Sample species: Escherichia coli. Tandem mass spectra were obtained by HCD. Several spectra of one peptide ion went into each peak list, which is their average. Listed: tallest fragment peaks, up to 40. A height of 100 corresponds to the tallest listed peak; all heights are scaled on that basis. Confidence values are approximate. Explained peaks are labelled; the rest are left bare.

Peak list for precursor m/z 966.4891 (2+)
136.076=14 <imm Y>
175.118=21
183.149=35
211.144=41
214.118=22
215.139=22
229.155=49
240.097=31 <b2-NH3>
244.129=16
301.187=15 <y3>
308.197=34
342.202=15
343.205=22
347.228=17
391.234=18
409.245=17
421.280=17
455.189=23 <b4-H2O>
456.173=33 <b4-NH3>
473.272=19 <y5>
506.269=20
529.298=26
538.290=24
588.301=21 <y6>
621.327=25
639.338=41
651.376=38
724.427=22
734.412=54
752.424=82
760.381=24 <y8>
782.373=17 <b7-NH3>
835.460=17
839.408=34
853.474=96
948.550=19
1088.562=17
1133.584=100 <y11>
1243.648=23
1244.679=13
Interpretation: QQTDVNLPYITADATGPK
Estimated probability: 90%
Alternative assignments: nothing close
Modified residues: none | Chemical formula: C84H134N22O30 | Theoretical neutral mass: 1930.9636 Da | Organism: Escherichia coli